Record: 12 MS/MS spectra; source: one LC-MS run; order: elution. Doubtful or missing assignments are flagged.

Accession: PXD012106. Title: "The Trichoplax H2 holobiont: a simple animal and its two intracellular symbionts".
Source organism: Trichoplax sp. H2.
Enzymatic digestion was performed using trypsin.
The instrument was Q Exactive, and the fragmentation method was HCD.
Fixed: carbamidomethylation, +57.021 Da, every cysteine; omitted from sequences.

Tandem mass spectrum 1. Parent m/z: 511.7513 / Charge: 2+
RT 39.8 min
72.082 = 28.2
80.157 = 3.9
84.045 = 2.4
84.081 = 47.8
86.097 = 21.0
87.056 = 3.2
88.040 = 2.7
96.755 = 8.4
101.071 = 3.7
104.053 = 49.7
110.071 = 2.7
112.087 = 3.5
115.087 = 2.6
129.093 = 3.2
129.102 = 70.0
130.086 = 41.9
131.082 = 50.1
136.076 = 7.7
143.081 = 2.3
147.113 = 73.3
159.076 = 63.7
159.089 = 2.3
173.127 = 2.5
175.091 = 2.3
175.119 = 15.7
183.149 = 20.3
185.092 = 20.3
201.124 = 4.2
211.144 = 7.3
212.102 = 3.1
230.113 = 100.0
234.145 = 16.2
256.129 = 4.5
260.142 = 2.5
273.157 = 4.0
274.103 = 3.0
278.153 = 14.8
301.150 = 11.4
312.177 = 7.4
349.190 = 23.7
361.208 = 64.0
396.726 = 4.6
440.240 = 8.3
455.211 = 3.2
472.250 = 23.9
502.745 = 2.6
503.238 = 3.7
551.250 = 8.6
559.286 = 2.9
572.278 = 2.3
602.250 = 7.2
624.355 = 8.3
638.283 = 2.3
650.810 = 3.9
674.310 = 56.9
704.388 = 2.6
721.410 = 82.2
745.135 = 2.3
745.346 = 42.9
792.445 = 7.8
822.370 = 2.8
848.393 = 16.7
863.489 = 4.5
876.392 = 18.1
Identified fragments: imm K-NH3 at 84.081 | imm L/I at 86.097 | imm D at 88.040 | imm M at 104.053 | imm R-NH3 at 112.087 | y1-H2O at 129.102 | y1-NH3 at 130.086 | y1 at 147.113 | y2-H2O at 260.142 | internal SDA at 274.103 | y2 at 278.153 | y3 at 349.190 | b4 at 472.250 | precursor-H2O²⁺ at 502.745 | precursor-NH3²⁺ at 503.238 | y5 at 551.250 | b5 at 559.286 | b6 at 674.310 | b7 at 745.346 | a8 at 848.393 | b8 at 876.392
Possible identities:
1) RLSDSDAMK [highly likely]
Mods: none | Error: +1.8 ppm | Intensity explained: 47% | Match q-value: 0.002 | Residues whose order the peaks leave open: R1-D4

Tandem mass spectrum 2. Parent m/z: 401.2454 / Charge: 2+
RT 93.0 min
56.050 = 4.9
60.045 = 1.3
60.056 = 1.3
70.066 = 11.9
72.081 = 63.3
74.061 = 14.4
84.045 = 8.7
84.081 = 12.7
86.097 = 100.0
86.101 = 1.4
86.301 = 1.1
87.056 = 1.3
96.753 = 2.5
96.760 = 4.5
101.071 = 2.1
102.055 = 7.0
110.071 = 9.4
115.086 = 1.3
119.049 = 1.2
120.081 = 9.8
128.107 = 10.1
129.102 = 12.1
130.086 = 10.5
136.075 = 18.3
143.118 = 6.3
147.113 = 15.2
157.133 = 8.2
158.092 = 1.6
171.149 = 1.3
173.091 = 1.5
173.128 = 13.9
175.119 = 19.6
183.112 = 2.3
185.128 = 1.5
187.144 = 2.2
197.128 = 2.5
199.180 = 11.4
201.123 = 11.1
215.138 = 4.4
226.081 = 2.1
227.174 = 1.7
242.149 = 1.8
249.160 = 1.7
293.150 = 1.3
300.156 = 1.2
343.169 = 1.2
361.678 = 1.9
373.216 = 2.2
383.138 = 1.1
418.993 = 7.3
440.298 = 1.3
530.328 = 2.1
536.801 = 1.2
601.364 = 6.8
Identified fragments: imm V at 72.081 | a1 at 74.061 | imm K-NH3 at 84.081 | imm L/I at 86.097 | imm N at 87.056 | y1-H2O at 129.102 | y1-NH3 at 130.086 | y1 at 147.113 | internal AI-CO at 157.133 | a2 at 173.128 | b2-H2O at 183.112 | internal AI at 185.128 | b2 at 201.123 | internal AIG at 242.149 | y5 at 530.328 | y6 at 601.364
Possible identities:
1) TVAIGNVK [less likely]

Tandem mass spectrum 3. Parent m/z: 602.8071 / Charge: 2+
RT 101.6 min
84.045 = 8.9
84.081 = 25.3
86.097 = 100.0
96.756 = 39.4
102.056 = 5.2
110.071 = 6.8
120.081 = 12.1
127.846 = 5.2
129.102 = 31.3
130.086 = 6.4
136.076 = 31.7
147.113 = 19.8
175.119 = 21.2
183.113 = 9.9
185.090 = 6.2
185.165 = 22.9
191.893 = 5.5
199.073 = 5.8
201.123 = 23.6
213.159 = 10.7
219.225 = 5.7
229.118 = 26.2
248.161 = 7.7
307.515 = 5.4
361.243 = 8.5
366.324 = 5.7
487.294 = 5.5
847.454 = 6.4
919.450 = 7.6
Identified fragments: imm E-H2O at 84.045 | imm K-NH3 at 84.081 | imm L/I at 86.097 | imm E at 102.056 | y1-H2O at 129.102 | y1-NH3 at 130.086 | y1 at 147.113 | a2 at 201.123 | b2 at 229.118 | y2 at 248.161 | y3 at 361.243 | y8 at 847.454
Possible identities:
1) LDENSDGIITK [highly likely]
Mods: none | Error: +1.1 ppm | Intensity explained: 57% | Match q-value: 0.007 | Residues whose order the peaks leave open: L1-D2, N4-I8

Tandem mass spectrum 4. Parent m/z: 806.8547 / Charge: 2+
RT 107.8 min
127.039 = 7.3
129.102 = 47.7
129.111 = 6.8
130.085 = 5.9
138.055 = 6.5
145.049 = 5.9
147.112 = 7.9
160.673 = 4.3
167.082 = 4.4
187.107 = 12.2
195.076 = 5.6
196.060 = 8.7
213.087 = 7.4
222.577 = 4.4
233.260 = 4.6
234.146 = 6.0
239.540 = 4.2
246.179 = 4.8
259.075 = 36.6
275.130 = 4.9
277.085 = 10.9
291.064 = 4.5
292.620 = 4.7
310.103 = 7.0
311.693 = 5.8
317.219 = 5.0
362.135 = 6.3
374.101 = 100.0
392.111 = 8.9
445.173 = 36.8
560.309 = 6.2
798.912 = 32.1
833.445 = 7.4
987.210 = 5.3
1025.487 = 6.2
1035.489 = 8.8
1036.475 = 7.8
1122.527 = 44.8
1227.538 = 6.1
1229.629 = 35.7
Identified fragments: no ion series assigned
Possible identities: no reliable match

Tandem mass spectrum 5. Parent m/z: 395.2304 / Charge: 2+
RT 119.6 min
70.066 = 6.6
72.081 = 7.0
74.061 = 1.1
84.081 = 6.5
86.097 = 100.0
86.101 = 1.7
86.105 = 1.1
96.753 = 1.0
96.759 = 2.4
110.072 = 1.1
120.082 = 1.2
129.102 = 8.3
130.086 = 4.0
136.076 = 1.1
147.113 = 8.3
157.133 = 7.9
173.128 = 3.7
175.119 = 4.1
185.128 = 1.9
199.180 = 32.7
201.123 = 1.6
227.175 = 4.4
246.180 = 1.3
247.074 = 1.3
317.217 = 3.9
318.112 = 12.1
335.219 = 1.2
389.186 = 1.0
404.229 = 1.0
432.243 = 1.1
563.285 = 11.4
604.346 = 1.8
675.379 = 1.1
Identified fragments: imm V at 72.081 | imm K-NH3 at 84.081 | imm L/I at 86.097 | y1-H2O at 129.102 | y1-NH3 at 130.086 | y1 at 147.113 | a2 at 199.180 | b2 at 227.175 | y2 at 246.180 | internal MD at 247.074 | y3 at 317.217 | internal MDA at 318.112 | y4 at 432.243 | y5 at 563.285
Possible identities:
1) LIMDAVK [highly likely]
Mods: none | Error: -0.5 ppm | Intensity explained: 83% | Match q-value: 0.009 | Residues whose order the peaks leave open: none

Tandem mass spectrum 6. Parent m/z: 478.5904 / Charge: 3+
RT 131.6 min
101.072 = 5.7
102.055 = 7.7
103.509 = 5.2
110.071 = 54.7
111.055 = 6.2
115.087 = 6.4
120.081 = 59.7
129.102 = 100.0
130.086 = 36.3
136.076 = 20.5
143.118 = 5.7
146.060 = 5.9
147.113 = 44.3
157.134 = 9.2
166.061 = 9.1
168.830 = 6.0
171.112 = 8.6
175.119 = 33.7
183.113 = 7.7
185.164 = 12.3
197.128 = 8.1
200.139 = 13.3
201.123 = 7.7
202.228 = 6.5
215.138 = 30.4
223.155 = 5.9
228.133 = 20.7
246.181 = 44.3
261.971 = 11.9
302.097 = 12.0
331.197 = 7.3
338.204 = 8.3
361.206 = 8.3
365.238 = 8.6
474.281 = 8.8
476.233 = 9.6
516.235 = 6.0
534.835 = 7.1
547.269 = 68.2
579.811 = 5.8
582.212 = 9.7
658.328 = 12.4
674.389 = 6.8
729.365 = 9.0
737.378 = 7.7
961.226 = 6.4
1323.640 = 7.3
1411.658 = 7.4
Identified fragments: no ion series assigned
Possible identities: unidentified

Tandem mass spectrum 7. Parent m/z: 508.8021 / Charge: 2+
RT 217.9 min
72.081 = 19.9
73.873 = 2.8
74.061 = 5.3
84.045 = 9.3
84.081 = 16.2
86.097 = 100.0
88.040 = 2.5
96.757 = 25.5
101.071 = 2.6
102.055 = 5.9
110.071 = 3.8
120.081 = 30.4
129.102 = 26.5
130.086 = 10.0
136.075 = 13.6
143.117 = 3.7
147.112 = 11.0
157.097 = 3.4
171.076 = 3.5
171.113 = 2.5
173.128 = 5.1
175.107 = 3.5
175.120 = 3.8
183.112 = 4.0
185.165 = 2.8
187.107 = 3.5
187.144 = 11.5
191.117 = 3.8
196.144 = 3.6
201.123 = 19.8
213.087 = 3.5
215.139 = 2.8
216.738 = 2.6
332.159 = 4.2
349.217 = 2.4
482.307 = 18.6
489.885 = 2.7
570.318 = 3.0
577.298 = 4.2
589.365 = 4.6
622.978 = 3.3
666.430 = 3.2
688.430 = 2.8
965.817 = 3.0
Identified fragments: no ion series assigned
Possible identities: unidentified

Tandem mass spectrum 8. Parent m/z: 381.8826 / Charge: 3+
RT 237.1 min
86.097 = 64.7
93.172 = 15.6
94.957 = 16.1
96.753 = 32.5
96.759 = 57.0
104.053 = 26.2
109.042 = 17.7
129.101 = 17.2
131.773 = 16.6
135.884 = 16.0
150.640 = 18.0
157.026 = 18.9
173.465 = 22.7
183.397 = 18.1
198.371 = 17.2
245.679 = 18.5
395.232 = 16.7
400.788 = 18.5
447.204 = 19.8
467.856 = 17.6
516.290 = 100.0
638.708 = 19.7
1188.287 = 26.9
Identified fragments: no ion series assigned
Possible identities: no reliable match

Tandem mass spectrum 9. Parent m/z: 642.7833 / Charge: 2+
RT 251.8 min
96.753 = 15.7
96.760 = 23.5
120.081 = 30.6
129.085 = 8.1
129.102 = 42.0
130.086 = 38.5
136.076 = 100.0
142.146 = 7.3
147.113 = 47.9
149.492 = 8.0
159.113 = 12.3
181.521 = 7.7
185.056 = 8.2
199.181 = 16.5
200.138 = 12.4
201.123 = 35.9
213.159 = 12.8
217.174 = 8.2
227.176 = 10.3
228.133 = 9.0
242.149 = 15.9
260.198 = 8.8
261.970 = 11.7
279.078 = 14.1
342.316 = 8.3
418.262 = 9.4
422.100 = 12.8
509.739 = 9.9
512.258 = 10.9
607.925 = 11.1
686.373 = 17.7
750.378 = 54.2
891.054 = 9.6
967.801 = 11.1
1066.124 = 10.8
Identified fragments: y1-H2O at 129.102 | y1-NH3 at 130.086 | y1 at 147.113
Possible identities:
1) KHHECMWEK [about even]

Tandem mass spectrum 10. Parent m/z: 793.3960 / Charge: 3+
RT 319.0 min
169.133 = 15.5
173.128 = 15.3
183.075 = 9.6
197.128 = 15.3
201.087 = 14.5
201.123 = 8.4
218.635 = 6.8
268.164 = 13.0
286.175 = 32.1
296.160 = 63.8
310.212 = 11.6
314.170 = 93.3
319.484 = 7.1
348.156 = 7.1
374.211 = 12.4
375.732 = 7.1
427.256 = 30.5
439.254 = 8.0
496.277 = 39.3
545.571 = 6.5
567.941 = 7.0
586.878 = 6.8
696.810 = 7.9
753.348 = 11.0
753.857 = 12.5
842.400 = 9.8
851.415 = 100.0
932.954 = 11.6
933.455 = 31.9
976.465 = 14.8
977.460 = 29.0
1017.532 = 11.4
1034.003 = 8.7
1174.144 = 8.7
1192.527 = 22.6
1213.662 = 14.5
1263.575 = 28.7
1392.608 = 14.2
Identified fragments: no ion series assigned
Possible identities: unknown

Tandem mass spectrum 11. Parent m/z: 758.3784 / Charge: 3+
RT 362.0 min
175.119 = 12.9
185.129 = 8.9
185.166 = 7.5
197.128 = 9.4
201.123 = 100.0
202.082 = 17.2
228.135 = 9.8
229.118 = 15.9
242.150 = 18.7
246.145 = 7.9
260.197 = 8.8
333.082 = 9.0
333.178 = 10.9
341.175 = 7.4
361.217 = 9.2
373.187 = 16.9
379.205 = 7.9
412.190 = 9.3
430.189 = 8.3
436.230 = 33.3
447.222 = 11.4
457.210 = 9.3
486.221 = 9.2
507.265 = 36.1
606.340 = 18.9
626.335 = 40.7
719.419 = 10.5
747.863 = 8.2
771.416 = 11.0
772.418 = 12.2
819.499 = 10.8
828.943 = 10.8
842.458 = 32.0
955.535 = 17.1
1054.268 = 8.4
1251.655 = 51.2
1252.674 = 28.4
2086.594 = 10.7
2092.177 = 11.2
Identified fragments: no ion series assigned
Possible identities: no confident match

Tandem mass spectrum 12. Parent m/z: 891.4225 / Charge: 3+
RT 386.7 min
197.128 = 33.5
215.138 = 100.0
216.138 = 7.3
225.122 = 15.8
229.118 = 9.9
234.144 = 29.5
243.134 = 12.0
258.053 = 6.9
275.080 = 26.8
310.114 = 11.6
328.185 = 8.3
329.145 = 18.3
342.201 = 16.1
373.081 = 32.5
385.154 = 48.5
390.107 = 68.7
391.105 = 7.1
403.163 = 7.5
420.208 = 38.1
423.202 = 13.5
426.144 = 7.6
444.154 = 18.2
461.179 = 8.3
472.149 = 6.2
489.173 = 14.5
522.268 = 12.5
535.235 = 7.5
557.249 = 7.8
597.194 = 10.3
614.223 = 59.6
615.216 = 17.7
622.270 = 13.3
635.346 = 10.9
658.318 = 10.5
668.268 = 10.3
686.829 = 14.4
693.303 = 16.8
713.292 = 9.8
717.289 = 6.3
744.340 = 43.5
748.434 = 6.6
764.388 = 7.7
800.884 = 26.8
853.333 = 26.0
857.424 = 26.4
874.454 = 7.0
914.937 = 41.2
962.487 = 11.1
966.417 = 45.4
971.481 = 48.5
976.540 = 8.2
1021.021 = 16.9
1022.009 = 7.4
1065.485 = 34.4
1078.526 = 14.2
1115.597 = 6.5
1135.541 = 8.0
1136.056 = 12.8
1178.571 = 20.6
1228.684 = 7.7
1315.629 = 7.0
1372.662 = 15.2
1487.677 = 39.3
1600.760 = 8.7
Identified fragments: no ion series assigned
Possible identities: not identified